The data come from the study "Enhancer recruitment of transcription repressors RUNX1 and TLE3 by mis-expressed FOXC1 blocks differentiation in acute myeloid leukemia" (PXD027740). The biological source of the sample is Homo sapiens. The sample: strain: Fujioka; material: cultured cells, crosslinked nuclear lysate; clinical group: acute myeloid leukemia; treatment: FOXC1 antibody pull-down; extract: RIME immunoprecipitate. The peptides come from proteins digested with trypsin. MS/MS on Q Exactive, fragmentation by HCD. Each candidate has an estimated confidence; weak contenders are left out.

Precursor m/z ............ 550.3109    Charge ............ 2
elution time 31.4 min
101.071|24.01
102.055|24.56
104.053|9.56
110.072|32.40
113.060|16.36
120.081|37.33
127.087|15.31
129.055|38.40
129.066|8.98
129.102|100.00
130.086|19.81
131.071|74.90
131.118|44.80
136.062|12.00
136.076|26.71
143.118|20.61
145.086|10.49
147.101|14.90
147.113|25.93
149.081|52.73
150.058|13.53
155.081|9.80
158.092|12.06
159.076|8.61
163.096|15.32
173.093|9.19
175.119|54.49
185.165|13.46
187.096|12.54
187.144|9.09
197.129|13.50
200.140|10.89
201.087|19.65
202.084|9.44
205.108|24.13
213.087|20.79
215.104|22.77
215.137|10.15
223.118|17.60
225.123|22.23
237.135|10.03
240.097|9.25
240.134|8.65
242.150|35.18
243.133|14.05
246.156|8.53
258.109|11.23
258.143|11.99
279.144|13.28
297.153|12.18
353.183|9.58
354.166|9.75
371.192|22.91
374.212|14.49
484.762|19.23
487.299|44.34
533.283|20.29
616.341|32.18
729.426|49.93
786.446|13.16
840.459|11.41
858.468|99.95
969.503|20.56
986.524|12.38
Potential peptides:
1. IQELEIQAR | 99%
Elemental formula: C47H82N14O16; Precursor mass error: +3.6 ppm; Intensity explained: 36%; Backbone bonds with an ion: 8 of 8; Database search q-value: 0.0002; Residues the ladder does not order: none
Annotation:
* 101.071 = imm. Q
* 102.055 = imm. E
* 158.092 = y1-NH3
* 175.119 = y1
* 225.123 = b2-NH3
* 242.150 = b2
* 246.156 = y2
* 353.183 = b3-H2O
* 354.166 = b3-NH3
* 371.192 = b3
* 374.212 = y3
* 484.762 = y8-H2O++
* 487.299 = y4
* 616.341 = y5
* 729.426 = y6
* 840.459 = y7-H2O
* 858.468 = y7
* 969.503 = y8-NH3
* 986.524 = y8